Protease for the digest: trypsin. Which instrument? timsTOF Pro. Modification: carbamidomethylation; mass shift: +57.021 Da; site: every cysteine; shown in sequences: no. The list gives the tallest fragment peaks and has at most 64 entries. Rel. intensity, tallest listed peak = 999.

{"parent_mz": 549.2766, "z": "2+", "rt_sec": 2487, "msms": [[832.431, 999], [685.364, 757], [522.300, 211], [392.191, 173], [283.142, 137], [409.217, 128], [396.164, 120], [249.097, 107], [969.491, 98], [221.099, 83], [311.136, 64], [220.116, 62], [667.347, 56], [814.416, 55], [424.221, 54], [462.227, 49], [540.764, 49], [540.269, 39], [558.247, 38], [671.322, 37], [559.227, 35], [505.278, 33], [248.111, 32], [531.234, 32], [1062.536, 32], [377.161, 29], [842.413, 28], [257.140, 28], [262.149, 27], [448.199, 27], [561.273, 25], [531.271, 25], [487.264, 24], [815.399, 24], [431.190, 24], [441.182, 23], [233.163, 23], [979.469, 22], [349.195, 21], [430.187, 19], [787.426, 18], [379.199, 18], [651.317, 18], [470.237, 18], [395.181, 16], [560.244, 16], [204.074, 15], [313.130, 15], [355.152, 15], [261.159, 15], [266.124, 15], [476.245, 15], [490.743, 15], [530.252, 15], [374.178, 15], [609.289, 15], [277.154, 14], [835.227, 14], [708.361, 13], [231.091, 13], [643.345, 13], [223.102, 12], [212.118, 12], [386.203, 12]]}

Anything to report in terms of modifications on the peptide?
None to report.

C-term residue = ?
R = arginine.

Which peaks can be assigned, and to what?
y2 +SR: 262.149
y3 +F: 409.217
y4 +L: 522.300
y5 +Y: 685.364
y6 +F: 832.431
y7 +H: 969.491
b2 +QH: 266.124
b7 2+: 462.227
y3-NH3: 392.191
y4-NH3: 505.278
y5-H2O: 667.347
y6-H2O: 814.416
y6-NH3: 815.399
y7-H2O 2+: 476.245
b2-H2O: 248.111
b2-NH3: 249.097
b3-H2O: 395.181
b3-NH3: 396.164
b4-H2O: 558.247
b4-NH3: 559.227
b5-H2O: 671.322
parent-H2O 2+: 540.269
parent-NH3 2+: 540.764
int. LF-CO: 233.163
int. LF: 261.159
int. YL: 277.154
int. FY-CO: 283.142
int. FY: 311.136
int. FYL: 424.221
int. HFY: 448.199

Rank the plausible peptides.
- QHFYLFSR (99%)

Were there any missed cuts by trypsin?
Zero.

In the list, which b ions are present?
b2 and b7.

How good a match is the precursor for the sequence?
With a calculated m/z of 549.2800, the error comes to -6.2 ppm.